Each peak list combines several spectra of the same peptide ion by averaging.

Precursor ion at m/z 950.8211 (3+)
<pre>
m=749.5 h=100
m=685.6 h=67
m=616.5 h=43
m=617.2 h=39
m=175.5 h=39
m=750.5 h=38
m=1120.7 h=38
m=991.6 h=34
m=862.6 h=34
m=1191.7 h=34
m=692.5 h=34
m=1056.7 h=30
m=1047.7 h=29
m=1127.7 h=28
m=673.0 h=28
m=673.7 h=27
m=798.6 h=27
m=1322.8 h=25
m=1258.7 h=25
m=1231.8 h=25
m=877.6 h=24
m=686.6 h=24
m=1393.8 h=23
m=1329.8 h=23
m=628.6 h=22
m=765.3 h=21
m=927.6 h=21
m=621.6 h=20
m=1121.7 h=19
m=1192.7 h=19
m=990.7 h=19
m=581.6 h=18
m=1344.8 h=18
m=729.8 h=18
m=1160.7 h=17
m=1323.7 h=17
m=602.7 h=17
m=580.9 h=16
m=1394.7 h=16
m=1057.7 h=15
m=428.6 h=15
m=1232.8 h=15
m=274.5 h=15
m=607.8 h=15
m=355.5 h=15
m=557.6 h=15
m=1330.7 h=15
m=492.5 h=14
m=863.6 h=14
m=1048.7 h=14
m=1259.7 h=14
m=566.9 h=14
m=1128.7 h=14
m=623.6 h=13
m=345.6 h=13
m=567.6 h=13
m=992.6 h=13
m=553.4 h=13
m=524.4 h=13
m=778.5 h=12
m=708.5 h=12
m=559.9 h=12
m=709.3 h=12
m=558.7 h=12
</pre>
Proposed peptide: GETHQGPAVLGIALIAMAEELGAEM[Oxidation]AVR [confident]
Modified residues: oxidation on M25; Molecular formula: C122H204N34O40S2; Calculated mass: 2849.4415 Da; Share of listed intensity explained: 58%
Assigned peaks: 492.5 -> y4, 524.4 -> b11 2+, 553.4 -> b5, 580.9 -> b12 2+, 616.5 -> b13 2+, 621.6 -> y5, 673.0 -> b14 2+, 692.5 -> y6, 729.8 -> b15 2+, 749.5 -> y7, 750.5 -> y7 iso1, 765.3 -> b16 2+, 778.5 -> b8, 862.6 -> y8, 863.6 -> y8 iso1, 877.6 -> b9, 990.7 -> b10, 991.6 -> y9, 992.6 -> y9 iso1, 1047.7 -> b11, 1048.7 -> b11 iso1, 1120.7 -> y10, 1121.7 -> y10 iso1, 1160.7 -> b12, 1191.7 -> y11, 1192.7 -> y11 iso1, 1231.8 -> b13, 1232.8 -> b13 iso1, 1322.8 -> y12, 1323.7 -> y12 iso1, 1329.8 -> b27-H2O 2+, 1344.8 -> b14, 1393.8 -> y13, 1394.7 -> y13 iso1

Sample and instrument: Species of origin: Zea mays. Acquired with HCD fragmentation. The fragment scans are low resolution (about ±0.5 m/z).